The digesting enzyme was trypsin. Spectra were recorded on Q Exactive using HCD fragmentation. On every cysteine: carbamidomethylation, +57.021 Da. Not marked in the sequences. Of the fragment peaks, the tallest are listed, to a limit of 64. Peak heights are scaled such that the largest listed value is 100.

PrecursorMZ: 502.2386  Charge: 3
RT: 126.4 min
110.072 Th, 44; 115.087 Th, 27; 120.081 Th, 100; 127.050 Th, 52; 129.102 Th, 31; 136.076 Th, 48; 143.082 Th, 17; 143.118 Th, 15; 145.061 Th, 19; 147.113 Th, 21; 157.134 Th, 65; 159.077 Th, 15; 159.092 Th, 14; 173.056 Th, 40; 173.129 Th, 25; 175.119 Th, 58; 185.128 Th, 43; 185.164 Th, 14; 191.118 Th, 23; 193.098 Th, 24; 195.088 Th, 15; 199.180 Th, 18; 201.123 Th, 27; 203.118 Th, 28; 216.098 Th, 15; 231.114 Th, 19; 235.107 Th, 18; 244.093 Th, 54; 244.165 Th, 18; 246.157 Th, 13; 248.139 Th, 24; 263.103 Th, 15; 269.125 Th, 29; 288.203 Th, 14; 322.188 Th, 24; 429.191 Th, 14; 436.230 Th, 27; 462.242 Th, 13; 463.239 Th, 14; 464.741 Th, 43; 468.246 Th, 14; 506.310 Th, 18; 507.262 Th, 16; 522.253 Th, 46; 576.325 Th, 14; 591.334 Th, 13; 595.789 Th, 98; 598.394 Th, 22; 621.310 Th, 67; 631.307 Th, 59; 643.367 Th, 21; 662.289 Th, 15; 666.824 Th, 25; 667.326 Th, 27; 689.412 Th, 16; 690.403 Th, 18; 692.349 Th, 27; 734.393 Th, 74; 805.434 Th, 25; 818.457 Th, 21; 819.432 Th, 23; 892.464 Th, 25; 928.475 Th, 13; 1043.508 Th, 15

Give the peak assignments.
F immonium (120.08), y10²⁺ (595.79), y6 (734.39), y5 (621.31), y11²⁺ (631.31), y1 (175.12), b3 (244.09), y9²⁺ (522.25), H immonium (110.07), y8²⁺ (464.74), b2 (173.06), y12²⁺+i (667.33), y7²⁺ (436.23), internal-AA-CO (115.09), y12²⁺ (666.82), a2 (145.06), internal-FD-CO (235.11), internal-AA (143.08), y4 (507.26), y9 (1043.51), internal-FD (263.10), a3 (216.10), internal-GH (195.09), y8 (928.48), y2 (246.16)

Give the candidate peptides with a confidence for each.
GDAAFDGHLNFNAR
How sure: 0.99
Runners-up: n/a

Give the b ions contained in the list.
b2 and b3.